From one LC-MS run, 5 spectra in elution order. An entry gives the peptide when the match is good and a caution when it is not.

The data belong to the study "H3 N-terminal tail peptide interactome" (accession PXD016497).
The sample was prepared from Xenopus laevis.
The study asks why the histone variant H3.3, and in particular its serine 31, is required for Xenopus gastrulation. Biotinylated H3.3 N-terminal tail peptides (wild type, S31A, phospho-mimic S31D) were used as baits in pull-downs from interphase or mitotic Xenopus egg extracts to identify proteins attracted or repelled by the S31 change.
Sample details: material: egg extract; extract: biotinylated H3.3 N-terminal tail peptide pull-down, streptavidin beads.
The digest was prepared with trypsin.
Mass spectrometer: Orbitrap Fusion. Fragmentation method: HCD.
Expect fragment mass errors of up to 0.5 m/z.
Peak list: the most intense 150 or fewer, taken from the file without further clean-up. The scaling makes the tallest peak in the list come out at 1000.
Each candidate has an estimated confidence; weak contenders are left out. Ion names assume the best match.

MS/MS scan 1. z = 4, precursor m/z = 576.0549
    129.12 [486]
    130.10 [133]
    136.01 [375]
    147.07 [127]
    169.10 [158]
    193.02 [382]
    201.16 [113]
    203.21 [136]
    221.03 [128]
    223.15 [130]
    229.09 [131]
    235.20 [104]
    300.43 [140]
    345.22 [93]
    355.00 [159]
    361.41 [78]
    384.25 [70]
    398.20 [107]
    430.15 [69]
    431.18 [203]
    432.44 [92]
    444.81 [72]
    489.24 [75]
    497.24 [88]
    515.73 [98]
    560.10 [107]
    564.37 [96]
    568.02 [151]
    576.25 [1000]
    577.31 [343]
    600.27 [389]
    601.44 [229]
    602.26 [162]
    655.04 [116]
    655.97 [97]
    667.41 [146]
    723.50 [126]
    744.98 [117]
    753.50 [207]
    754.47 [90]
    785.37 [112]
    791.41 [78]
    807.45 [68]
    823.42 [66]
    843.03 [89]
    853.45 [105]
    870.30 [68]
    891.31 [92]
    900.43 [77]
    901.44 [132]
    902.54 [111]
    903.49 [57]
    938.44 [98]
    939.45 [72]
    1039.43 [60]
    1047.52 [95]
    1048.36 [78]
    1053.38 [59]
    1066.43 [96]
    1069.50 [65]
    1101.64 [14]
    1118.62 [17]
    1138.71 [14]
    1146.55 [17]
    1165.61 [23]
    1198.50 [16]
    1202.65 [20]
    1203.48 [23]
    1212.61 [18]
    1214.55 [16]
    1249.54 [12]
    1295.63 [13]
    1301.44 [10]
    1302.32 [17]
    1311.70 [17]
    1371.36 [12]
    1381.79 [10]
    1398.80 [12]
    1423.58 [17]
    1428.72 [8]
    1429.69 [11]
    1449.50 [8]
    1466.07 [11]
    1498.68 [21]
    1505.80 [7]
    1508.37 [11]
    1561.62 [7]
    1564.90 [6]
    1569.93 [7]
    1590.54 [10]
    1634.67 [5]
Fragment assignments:
- 147.07: y1
- 600.27: y5
- 785.37: y7
- 900.43: y8
- 1047.52: y9
- 1146.55: y10
- 1505.80: y13
- 753.50: y13^2+
- 497.24: b4
- 667.41: b6
- 398.20: b7^2+
- 568.02: b15^3+
- 129.12: y1-H2O
- 1498.68: b13-NH3
- 203.21: a2
- 136.01: Y immonium
- 1048.36: y9 iso1
Putative IDs:
1. MVEHGIKPVYVFDGKPPQMK isolated at M+1 (confident, 99%)
From protein: Flap endonuclease 1-A (fen1-a, P70040)
Taxon: Xenopus laevis
Precursor neutral mass: 2300.190 Da (M+1 peak)

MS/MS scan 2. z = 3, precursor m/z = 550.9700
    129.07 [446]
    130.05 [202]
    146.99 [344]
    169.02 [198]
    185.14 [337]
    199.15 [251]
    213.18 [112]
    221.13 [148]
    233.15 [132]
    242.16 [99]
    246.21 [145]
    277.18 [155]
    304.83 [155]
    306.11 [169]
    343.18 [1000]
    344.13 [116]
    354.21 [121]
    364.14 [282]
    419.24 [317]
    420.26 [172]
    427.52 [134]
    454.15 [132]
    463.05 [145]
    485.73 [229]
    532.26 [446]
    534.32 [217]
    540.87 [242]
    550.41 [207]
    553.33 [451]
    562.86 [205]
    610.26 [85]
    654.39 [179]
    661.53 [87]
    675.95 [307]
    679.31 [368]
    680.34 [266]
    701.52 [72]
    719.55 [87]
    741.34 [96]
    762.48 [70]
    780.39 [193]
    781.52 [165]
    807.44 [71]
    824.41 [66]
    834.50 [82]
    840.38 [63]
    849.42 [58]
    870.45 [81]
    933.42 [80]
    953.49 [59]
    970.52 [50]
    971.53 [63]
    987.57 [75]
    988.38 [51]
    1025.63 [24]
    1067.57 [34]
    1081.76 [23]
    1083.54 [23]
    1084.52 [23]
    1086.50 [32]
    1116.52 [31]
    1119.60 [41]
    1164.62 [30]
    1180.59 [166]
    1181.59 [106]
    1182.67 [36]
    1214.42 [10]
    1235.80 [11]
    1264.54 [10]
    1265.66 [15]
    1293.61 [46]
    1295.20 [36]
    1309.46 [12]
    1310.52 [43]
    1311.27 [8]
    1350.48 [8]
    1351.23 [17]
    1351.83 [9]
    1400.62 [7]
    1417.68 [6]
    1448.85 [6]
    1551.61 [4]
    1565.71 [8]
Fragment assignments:
- 306.11: y2
- 419.24: y3
- 532.26: y4
- 679.31: y5
- 780.39: y6
- 1083.54: y9
- 1180.59: y10
- 719.55: y12^2+
- 213.18: b2
- 654.39: b6
- 741.34: b7
- 870.45: b8
- 971.53: b9
- 762.48: y6-H2O
- 953.49: b9-H2O
- 185.14: a2
- 1181.59: y10 iso1
Putative IDs:
1. VLKEPSSETFLLMR isolated at M+1 (confident, 99%)
From protein: GATA-type domain-containing protein (XELAEV_18006614mg, A0A974E1G0)
Taxon: Xenopus laevis
Precursor neutral mass: 1649.888 Da (M+1 peak)

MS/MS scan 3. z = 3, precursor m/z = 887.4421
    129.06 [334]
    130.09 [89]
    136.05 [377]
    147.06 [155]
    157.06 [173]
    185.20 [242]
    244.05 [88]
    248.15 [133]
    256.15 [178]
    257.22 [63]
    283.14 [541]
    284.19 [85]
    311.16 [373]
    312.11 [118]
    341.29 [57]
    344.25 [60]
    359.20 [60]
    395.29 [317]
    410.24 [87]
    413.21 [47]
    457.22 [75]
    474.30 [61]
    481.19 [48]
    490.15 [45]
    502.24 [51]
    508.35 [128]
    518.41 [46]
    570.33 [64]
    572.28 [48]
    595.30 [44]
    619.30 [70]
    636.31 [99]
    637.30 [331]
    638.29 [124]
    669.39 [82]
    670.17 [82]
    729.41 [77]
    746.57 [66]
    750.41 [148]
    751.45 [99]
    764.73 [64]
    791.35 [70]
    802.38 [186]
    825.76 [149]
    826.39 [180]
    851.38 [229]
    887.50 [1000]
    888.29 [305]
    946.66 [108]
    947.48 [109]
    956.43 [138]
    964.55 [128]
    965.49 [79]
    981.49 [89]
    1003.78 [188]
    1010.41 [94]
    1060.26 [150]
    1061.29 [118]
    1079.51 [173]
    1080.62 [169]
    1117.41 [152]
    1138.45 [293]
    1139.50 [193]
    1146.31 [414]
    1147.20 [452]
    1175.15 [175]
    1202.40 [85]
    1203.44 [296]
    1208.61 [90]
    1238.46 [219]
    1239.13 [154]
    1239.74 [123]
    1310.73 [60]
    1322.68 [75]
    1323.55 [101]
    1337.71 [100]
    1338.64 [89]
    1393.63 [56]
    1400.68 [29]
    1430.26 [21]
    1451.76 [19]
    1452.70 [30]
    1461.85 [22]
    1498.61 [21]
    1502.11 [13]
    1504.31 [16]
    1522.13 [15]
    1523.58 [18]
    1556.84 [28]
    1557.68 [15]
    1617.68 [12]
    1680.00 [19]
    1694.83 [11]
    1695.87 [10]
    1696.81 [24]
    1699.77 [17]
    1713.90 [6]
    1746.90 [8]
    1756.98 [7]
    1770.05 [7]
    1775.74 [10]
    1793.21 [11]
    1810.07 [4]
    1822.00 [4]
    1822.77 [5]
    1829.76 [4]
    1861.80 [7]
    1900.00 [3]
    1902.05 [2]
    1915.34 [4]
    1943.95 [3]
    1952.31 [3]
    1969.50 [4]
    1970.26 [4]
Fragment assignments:
- 147.06: y1
- 248.15: y2
- 395.29: y3
- 508.35: y4
- 636.31: y5
- 750.41: y6
- 851.38: y7
- 964.55: y8
- 1079.51: y9
- 1208.61: y10
- 1322.68: y11
- 1393.63: y12
- 826.39: y14^2+
- 1175.15: y21^2+
- 311.16: b2
- 410.24: b3
- 481.19: b4
- 637.30: b5
- 791.35: b7
- 1138.45: b10
- 1337.71: b12
- 669.39: b12^2+
- 1451.76: b13
- 129.06: y1-H2O
- 947.48: y8-NH3
- 1239.74: y22-H2O^2+
- 946.66: b17-H2O^2+
- 283.14: a2
- 981.49: a9
- 136.05: Y immonium
- 638.29: b5 iso1
- 965.49: y8 iso1
- 1139.50: b10 iso1
- 1338.64: b12 iso1
Putative IDs:
1. YFVARPGAFEQANEDLTNQIFTK isolated at M+1 (leaning, 65%)
2. YFVAR(cit)PGAFEQANEDLTNQIFTK (doubtful, 10%)
A deamidated peptide is hard to tell from a heavier isotope of the unmodified one.
Precursor neutral mass: 2659.304 Da (M+1 peak)

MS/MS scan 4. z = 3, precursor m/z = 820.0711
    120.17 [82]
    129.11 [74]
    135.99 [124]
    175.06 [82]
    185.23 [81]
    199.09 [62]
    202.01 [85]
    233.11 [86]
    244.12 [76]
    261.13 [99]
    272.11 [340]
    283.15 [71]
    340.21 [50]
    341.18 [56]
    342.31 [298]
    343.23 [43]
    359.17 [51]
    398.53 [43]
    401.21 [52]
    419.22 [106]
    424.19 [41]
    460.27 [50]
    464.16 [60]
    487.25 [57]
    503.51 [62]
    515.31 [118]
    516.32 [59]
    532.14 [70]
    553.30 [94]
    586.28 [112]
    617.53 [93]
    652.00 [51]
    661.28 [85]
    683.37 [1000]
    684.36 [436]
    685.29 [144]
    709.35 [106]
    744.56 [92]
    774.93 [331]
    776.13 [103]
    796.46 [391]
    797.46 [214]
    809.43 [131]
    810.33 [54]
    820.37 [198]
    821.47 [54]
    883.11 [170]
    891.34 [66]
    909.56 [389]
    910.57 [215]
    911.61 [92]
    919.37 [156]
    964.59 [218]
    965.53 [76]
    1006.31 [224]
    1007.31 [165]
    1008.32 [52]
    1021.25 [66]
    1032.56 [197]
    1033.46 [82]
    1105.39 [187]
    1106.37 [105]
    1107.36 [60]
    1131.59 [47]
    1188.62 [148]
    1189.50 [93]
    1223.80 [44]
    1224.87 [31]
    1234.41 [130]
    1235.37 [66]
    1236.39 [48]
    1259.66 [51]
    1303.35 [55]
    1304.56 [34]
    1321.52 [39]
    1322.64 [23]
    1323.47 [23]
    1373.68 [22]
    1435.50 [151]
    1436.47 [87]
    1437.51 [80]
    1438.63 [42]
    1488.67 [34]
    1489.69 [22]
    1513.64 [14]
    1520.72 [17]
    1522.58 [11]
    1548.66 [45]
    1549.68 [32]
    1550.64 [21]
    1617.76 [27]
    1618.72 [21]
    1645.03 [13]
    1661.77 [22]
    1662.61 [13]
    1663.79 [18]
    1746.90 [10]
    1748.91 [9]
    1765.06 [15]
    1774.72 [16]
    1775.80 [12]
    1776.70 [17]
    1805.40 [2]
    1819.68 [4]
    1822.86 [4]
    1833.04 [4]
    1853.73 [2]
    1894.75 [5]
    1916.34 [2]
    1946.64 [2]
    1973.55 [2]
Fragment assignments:
- 175.06: y1
- 359.17: y3
- 515.31: y5
- 586.28: y6
- 683.37: y7
- 342.31: y7^2+
- 796.46: y8
- 909.56: y9
- 1223.80: y12
- 272.11: b2
- 401.21: b3
- 532.14: b4
- 661.28: b5
- 891.34: b7
- 1006.31: b8
- 1105.39: b9
- 553.30: b9^2+
- 1234.41: b10
- 1321.52: b11
- 1435.50: b12
- 1548.66: b13
- 774.93: b13^2+
- 1661.77: b14
- 1774.72: b15
- 341.18: y3-H2O
- 709.35: b12-H2O^2+
- 244.12: a2
- 684.36: y7 iso1
- 797.46: y8 iso1
- 910.57: y9 iso1
- 1007.31: b8 iso1
- 1106.37: b9 iso1
- 1224.87: y12 iso1
- 1235.37: b10 iso1
- 1322.64: b11 iso1
- 1436.47: b12 iso1
- 1549.68: b13 iso1
- 1662.61: b14 iso1
- 1775.80: b15 iso1
Putative IDs:
1. DREMEDDDVESNLLLPAGVALR isolated at M+1 (confident, 99%)
Precursor neutral mass: 2457.191 Da (M+1 peak)

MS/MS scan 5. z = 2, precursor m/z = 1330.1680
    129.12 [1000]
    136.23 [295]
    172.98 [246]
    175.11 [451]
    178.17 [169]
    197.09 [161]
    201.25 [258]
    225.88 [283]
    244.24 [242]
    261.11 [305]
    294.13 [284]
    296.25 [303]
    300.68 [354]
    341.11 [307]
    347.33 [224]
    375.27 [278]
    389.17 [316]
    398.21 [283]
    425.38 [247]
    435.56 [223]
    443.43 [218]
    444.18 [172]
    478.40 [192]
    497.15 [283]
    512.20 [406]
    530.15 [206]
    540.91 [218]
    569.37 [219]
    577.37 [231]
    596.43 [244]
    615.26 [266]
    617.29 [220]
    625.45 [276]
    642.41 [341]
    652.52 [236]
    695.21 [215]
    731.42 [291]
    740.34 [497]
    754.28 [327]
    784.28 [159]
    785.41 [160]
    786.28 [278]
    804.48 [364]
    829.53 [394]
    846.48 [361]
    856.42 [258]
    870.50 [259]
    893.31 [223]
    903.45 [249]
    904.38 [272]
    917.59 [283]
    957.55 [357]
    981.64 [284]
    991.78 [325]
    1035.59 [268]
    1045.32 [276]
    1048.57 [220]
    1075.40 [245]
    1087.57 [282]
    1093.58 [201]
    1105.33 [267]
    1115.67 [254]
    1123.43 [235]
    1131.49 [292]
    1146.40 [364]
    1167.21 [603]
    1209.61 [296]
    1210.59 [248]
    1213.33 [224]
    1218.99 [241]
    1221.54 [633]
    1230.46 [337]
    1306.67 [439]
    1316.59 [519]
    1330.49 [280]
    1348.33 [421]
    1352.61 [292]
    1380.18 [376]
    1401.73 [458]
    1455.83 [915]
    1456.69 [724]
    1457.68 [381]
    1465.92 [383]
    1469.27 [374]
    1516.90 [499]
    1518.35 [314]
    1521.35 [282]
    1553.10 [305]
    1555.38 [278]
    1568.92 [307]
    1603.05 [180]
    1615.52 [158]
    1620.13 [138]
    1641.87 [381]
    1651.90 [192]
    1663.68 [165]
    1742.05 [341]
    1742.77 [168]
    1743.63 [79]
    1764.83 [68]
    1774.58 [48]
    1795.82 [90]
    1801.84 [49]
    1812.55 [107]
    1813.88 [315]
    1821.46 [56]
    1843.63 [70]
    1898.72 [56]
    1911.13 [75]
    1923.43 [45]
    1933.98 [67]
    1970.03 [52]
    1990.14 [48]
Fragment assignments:
- 175.11: y1
- 375.27: y3
- 740.34: y6
- 903.45: y7
- 1230.46: y10
- 1455.83: y12
- 1742.05: y15
- 389.17: b3
- 846.48: b7
- 917.59: b8
- 1075.40: b10
- 1990.14: b18
- 1795.82: y16-NH3
- 443.43: b4-NH3
- 530.15: b5-NH3
- 642.41: b6-H2O
- 829.53: b7-NH3
- 136.23: Y immonium
- 1456.69: y12 iso1
Putative IDs:
1. QLFASLWATGQPQAQQYAFFAER isolated at M+1 (tentative, 40%)
2. QLFASLWATGQPQ(deam)AQQYAFFAER (doubtful, 30%)
3. QLFASLWATGQ(deam)PQAQQYAFFAER (doubtful, 10%)
A deamidated peptide is hard to tell from a heavier isotope of the unmodified one.
Precursor neutral mass: 2658.321 Da (M+1 peak)